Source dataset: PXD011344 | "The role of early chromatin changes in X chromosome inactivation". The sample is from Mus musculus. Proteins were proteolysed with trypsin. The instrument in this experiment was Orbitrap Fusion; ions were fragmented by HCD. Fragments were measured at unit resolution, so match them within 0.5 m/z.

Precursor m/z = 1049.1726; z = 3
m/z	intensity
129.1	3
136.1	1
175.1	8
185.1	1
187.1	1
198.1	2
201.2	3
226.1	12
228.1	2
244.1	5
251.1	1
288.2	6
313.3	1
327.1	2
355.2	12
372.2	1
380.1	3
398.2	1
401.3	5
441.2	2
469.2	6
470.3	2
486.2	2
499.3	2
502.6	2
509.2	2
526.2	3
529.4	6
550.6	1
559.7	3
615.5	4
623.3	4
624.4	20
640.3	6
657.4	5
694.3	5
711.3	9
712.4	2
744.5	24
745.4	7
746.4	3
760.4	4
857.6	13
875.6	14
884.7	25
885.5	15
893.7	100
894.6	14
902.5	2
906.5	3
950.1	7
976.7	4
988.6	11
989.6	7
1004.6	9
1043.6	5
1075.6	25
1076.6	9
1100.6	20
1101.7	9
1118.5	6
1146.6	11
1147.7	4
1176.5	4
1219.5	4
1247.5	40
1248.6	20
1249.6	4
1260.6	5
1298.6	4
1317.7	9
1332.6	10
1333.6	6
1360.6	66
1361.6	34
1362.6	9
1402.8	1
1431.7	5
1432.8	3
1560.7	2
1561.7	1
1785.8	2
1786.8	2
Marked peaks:
* 175.1 = y1
* 288.2 = y2
* 401.3 = y3
* 529.4 = y4
* 657.4 = y5
* 744.5 = y6
* 857.6 = y7
* 988.6 = y8
* 1075.6 = y9
* 1146.6 = y10
* 1260.6 = y11
* 1317.7 = y12
* 1431.7 = y13
* 1560.7 = y14
* 893.7 = y16++
* 950.1 = y17++
* 499.3 = b4
* 760.4 = b6
* 875.6 = b7
* 1004.6 = b8
* 1118.5 = b9
* 559.7 = b9++
* 1247.5 = b10
* 624.4 = b10++
* 1360.6 = b11
* 640.3 = y5-NH3
* 884.7 = y16-H2O++
* 1219.5 = a10
* 1332.6 = a11
* 745.4 = y6 isotope
* 989.6 = y8 isotope
* 1076.6 = y9 isotope
* 1147.7 = y10 isotope
* 1248.6 = b10 isotope
* 1361.6 = b11 isotope
* 1432.8 = y13 isotope
* 1561.7 = y14 isotope
Ranked matches:
  DINRNFDENEIPQENGNASMISQQIIR	firm, 99%
Mods: none
Chemical formula: C130H209N41O48S
Precursor mass error: +2.1 ppm
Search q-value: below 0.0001
Protein match: Vasculin (Gpbp1, Q6NXH3)
Residues: 342-368
Organism: Mus musculus
Precursor neutral mass: 3144.496 Da
Order taken from the database: D1-R4, N5-F6, P12-Q13